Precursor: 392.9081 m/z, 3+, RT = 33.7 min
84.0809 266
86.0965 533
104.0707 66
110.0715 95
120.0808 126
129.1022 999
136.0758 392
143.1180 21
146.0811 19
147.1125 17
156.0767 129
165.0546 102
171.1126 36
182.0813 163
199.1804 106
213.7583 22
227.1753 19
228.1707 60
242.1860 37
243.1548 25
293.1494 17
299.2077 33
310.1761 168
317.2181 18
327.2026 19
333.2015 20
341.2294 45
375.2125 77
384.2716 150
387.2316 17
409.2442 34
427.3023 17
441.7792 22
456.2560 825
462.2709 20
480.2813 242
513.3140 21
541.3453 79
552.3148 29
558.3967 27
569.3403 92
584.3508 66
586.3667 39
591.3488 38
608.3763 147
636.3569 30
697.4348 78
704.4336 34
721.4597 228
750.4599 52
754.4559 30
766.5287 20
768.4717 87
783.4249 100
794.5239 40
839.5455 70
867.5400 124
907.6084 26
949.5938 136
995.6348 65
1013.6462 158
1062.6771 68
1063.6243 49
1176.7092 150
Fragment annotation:
y1 +Y: 182.0813
y2 +K: 310.1761
y3 +V: 409.2442
y4 +A: 480.2813
y5 +K: 608.3763
y6 +L: 721.4597
y9 +ARD: 1063.6243
b3 +LAR: 341.2294
b4 +D: 456.2560
b5 +L: 569.3403
b6 +K: 697.4348
b7 +A: 768.4717
b8 +V: 867.5400
b9 +K: 995.6348
y2-NH3: 293.1494
y4-H2O: 462.2709
y5-NH3: 591.3488
y6-NH3: 704.4336
b5-NH3: 552.3148
b7-H2O: 750.4599
a5: 541.3453
a8: 839.5455
parent-NH3+++: 387.2316
parent: 1176.7092
internal AV-CO: 143.1180
internal AV: 171.1126
internal VK: 228.1707
internal LK: 242.1860
internal KAV: 299.2077
internal KAVK: 427.3023
internal RDLK: 513.3140
K-NH3 immonium: 84.0809
L/I immonium: 86.0965
Y immonium: 136.0758
Sequence: LARDLKAVKY
Conf.: confident, 99%
Mods: none
Elemental formula: C54H93N15O14
Calculated monoisotopic mass: 1175.7026 Da
Error: -0.1 ppm
Backbone bonds with an ion: 8 of 9
Protein: Cell division control protein 42 homolog (CDC42, P60953)
Measured neutral mass: 1175.702 Da

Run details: The study covers Homo sapiens and Human immunodeficiency virus 1. Conditions of this sample: strain: CD4.221-C*12:02; material: B lymphoblastoid cells; treatment: HIV-1 NL4-3 PolV472A infection; genotype: virus Pol V472A mutant; time: 3 days post infection; extract: HLA class I peptides (W6/32 immunoprecipitation); fraction: odd fraction pool. Protease digestion: not performed. Spectra from Q Exactive HF.